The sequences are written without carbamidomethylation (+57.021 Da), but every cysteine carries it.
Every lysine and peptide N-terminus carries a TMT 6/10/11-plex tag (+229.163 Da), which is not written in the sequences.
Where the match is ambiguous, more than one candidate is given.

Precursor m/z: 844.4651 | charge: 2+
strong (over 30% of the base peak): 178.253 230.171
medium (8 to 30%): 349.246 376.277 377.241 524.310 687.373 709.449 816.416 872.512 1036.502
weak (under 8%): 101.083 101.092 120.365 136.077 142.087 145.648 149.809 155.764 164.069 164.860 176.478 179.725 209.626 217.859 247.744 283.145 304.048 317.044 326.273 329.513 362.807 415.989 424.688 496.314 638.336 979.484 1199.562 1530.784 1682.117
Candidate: FFYEYGYLK 99%
Elemental formula: C80[13C]8H120N12[15N]2O19 | Precursor mass error: +5.5 ppm | From protein: Queuine tRNA-ribosyltransferase (tgt, B8FQV2) | Taxon: Desulfitobacterium hafniense | Order taken from the database: none
Assigned peaks: 230.171 [cleaved tag]; 377.241 [b1]; 376.277 [y1]; 816.416 [b4]; 349.246 [a1]; 709.449 [y4]; 1036.502 [b6]; 524.310 [b2]; 687.373 [b3]; 872.512 [y5]; 979.484 [b5]; 136.077 [imm(Y)]; 1199.562 [b7]; 496.314 [a2]

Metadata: The sample material stems from Desulfitobacterium hafniense DCB-2. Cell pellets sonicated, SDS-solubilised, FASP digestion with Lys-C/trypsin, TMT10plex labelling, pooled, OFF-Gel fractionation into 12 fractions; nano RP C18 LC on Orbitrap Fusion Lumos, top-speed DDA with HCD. Conditions of this sample: strain: DCB-2; material: cells; extract: OFF-Gel peptide fraction; fraction: 05. The proteins underwent trypsin digestion. Spectra were recorded on Orbitrap Fusion Lumos using HCD fragmentation.